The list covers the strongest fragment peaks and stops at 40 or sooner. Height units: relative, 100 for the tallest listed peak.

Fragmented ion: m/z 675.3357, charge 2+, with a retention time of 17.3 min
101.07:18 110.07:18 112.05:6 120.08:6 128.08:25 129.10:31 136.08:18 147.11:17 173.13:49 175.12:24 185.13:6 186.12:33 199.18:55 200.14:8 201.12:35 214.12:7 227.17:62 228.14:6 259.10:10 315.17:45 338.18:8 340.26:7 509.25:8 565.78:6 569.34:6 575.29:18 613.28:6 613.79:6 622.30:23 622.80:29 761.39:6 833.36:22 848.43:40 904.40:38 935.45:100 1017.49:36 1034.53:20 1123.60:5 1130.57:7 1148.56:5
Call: SLNVSSSVNQASR isolated at M+1
Match confidence: uncertain, 55%
Close rivals: SLN(+0.98)VSSSVNQASR - outside chance, 35%
Deamidation and a 13C precursor both add about 1 Da.
Fragment assignments (top candidate):
101.07 18 Imm-Q
110.07 18 unassigned
112.05 6 unassigned
120.08 6 unassigned
128.08 25 unassigned
129.10 31 unassigned
136.08 18 unassigned
147.11 17 unassigned
173.13 49 a2
175.12 24 y1
185.13 6 unassigned
186.12 33 int. NV-28
199.18 55 unassigned
200.14 8 int. LN-28
201.12 35 b2
214.12 7 int. NV
227.17 62 unassigned
228.14 6 int. LN
259.10 10 unassigned
315.17 45 b3
338.18 8 unassigned
340.26 7 unassigned
509.25 8 y10-17^2
565.78 6 y11-18^2
569.34 6 unassigned
575.29 18 y5
613.28 6 unassigned
613.79 6 unassigned
622.30 23 unassigned
622.80 29 unassigned
761.39 6 y7
833.36 22 unassigned
848.43 40 y8
904.40 38 unassigned
935.45 100 y9
1017.49 36 y10-17
1034.53 20 y10
1123.60 5 unassigned
1130.57 7 y11-18
1148.56 5 y11

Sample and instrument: The biological source of the sample is Homo sapiens. Sample conditions: run type: fraction series; strain: Hep3B; material: cells; health: hepatocellular carcinoma; method: Q Exactive, data-dependent LC-MS/MS; fraction: fraction 2. MS2 fragmentation method: HCD.